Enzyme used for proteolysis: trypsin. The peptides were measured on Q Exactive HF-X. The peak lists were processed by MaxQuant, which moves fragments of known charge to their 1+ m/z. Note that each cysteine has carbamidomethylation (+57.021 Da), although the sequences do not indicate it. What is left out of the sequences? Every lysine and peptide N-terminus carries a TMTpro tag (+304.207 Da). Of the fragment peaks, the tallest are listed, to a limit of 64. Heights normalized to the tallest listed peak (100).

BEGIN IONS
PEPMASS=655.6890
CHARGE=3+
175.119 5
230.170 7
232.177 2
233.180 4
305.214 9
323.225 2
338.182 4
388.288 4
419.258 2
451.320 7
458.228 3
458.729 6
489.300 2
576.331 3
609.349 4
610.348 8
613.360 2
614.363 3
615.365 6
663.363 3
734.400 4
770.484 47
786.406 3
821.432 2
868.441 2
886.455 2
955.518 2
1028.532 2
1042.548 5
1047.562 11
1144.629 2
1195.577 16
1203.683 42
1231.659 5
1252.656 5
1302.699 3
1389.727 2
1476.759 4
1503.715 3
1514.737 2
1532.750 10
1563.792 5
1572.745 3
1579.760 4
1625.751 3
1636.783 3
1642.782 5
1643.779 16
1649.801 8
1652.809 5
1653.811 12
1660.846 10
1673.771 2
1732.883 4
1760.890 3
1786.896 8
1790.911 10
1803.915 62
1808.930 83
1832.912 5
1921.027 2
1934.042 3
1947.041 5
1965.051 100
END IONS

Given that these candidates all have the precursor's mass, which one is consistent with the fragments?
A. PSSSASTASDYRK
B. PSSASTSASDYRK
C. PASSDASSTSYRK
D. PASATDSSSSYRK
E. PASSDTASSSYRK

The answer is A. Matched b and y ions: 15 for A, 11 for B, 6 for C, 5 for D and 6 for E.

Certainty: secure
Peak identities: {"cleaved tag": 305.214, "y1+": 451.320, "b2+": 489.300, "b3+": 576.331, "b4+": 663.363, "b5+": 734.400, "y3+": 770.484, "b6+": 821.432, "y5-NH3+": 955.518, "y7+": 1144.629, "b10+": 1195.577, "y8+": 1231.659, "y9+": 1302.699, "y10+": 1389.727, "y11+": 1476.759, "b12+": 1514.737, "y12+": 1563.792, "precursor+": 1965.051}